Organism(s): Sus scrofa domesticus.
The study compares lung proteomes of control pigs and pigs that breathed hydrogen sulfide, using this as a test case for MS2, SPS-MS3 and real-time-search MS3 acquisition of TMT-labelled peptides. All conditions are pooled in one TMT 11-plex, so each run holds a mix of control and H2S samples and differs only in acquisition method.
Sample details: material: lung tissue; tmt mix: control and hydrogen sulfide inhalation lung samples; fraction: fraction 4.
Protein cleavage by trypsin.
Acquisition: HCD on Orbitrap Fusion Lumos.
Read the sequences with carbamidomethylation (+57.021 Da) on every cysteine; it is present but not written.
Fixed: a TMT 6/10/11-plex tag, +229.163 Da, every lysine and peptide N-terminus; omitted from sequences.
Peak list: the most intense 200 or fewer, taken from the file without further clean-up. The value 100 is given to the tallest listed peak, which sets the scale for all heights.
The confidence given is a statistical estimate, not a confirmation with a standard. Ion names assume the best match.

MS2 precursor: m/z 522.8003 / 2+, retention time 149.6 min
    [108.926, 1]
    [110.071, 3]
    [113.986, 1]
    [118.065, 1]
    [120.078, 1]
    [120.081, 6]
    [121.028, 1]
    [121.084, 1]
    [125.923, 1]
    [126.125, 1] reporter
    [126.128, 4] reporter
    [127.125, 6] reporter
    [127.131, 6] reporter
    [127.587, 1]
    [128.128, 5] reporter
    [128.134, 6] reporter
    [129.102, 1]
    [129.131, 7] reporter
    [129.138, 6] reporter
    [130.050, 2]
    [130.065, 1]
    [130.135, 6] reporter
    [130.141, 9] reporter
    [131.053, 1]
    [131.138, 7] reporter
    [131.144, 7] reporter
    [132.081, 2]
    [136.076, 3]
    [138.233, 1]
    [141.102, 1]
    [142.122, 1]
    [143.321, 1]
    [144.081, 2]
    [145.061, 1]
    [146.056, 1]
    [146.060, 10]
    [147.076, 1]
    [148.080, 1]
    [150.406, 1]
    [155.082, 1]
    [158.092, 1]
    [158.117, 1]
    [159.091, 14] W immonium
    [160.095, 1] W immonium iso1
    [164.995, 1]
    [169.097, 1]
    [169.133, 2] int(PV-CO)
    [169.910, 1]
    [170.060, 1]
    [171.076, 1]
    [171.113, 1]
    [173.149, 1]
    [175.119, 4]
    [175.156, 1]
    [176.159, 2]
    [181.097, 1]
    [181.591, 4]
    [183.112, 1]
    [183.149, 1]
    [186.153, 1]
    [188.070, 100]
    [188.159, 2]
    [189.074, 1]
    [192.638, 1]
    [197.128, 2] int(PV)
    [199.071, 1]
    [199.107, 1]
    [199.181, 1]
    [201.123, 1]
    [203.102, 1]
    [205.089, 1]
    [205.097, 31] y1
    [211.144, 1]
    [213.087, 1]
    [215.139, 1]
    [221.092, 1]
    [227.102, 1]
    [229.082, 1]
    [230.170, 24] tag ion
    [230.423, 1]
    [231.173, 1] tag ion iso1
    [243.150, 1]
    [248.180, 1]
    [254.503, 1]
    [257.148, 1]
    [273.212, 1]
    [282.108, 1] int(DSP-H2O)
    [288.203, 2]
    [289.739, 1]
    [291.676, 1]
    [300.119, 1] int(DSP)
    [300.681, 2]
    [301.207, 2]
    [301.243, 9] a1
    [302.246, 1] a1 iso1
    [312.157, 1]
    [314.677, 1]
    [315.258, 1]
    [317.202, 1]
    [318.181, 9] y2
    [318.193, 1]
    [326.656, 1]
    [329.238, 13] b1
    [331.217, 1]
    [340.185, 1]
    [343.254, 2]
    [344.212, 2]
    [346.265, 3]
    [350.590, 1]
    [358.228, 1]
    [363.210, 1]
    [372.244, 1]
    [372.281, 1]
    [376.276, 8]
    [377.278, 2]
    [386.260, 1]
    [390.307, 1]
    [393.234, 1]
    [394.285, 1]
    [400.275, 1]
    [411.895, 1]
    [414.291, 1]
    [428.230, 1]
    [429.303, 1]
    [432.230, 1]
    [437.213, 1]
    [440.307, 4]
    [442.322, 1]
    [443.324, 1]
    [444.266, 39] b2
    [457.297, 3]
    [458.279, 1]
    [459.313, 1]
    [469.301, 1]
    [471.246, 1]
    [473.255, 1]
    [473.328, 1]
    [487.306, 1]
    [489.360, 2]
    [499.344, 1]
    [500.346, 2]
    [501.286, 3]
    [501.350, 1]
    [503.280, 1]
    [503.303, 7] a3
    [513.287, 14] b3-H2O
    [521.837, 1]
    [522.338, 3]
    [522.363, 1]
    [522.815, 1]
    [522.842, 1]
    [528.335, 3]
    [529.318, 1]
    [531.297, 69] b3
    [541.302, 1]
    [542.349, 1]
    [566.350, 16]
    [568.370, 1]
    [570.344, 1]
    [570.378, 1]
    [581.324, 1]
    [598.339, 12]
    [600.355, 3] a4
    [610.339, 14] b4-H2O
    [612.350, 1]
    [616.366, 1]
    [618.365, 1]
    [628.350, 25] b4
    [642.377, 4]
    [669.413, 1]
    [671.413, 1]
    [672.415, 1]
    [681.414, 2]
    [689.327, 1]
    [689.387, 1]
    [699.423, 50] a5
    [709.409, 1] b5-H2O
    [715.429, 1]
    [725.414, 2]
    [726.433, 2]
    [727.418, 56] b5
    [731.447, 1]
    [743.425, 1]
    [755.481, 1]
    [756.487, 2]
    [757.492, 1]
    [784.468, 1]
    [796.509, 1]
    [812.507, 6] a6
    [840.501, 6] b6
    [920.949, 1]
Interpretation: VDSPVLW
Confidence in the match: 98%
Modifications: only the fixed ones | Molecular formula: C47[13C]4H78N9[15N]O13 | Calculated monoisotopic mass: 1043.5854 Da | Precursor mass error: +0.6 ppm | Intensity explained: 60% | Bond coverage: 6 of 6 | Measured neutral mass: 1043.586 Da | Order not fixed by the main ion series: none